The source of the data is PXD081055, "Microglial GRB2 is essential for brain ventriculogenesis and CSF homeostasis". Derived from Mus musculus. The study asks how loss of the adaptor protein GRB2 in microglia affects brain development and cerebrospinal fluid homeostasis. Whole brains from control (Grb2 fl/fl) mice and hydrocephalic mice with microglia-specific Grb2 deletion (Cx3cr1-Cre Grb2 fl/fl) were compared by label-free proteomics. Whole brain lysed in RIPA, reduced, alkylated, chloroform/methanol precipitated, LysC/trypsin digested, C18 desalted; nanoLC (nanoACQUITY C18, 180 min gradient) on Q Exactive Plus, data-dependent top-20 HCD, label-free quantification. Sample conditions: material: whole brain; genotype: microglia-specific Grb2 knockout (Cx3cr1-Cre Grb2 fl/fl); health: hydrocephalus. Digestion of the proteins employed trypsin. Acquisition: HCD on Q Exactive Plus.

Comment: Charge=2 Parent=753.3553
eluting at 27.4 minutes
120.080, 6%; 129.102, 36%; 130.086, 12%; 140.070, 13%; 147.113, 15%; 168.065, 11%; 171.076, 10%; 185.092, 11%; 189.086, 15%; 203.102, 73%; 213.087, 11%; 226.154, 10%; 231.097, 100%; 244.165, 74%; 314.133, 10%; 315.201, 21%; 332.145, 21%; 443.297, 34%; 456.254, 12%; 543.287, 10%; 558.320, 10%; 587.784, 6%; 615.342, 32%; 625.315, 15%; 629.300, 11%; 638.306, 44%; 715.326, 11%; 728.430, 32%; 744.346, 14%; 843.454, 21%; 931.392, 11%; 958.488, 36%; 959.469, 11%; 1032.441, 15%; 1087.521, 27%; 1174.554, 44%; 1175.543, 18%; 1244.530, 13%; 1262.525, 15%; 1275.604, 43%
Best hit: TETSEDDLGDKAPK [near certain]
Molecular formula: C61H100N16O28 | Calculated monoisotopic mass: 1504.6893 Da | Precursor mass error: +4.5 ppm | Intensity explained: 84% | Cleavages seen: 12 of 13 | Observed mass: 1504.696 Da
Fragment matches:
120.080, 6% (unassigned); 129.102, 36% (y1-H2O); 130.086, 12% (y1-NH3); 140.070, 13% (unassigned); 147.113, 15% (y1); 168.065, 11% (unassigned); 171.076, 10% (internal TS-H2O); 185.092, 11% (unassigned); 189.086, 15% (internal TS); 203.102, 73% (a2); 213.087, 11% (b2-H2O); 226.154, 10% (y2-H2O); 231.097, 100% (b2); 244.165, 74% (y2); 314.133, 10% (b3-H2O); 315.201, 21% (y3); 332.145, 21% (b3); 443.297, 34% (y4); 456.254, 12% (unassigned); 543.287, 10% (unassigned); 558.320, 10% (y5); 587.784, 6% (y11^2); 615.342, 32% (y6); 625.315, 15% (unassigned); 629.300, 11% (y12-H2O^2); 638.306, 44% (y12^2); 715.326, 11% (unassigned); 728.430, 32% (y7); 744.346, 14% (parent-H2O^2); 843.454, 21% (y8); 931.392, 11% (unassigned); 958.488, 36% (y9); 959.469, 11% (unassigned); 1032.441, 15% (unassigned); 1087.521, 27% (y10); 1174.554, 44% (y11); 1175.543, 18% (unassigned); 1244.530, 13% (b12-H2O); 1262.525, 15% (b12); 1275.604, 43% (y12)